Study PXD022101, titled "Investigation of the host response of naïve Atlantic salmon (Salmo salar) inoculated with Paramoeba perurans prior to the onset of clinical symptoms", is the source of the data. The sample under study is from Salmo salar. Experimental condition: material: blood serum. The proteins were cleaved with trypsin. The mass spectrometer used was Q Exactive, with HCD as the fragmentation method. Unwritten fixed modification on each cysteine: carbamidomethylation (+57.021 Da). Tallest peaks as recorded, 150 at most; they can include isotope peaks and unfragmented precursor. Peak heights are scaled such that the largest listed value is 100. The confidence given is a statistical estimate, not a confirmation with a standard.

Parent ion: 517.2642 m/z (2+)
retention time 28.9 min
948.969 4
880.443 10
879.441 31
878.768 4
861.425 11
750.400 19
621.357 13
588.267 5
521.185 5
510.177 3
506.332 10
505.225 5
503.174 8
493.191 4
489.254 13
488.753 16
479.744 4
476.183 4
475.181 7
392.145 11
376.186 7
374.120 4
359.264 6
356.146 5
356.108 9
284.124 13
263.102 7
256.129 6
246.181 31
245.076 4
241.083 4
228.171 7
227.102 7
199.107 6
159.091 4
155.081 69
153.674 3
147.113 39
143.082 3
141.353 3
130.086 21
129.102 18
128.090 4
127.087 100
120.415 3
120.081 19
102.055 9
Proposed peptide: GPEEDFIVK 99%
Mods: none
Molecular formula: C47H72N10O16
Calculated mass: 1032.5128 Da
Explained intensity: 91%
Bond coverage: 8 of 8
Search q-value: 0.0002
Observed mass: 1032.514 Da
Ion assignments: 102.055: immonium E; 120.081: immonium F; 127.087: a2; 128.090: a2 isotope; 129.102: y1-18; 130.086: y1-17; 147.113: y1; 155.081: b2; 199.107: int(PE-28); 227.102: int(PE); 228.171: y2-18; 245.076: int(ED); 246.181: y2; 256.129: a3; 263.102: int(DF); 284.124: b3; 356.108: int(EED-18); 356.146: int(PEE); 359.264: y3; 374.120: int(EED); 376.186: int(DFI); 392.145: int(EDF); 479.744: y8-18^2+; 488.753: y8^2+; 489.254: y8^2+ isotope; 505.225: int(EDFI); 506.332: y4; 510.177: b5-18; 521.185: int(EEDF); 621.357: y5; 750.400: y6; 861.425: y7-18; 879.441: y7; 880.443: y7 isotope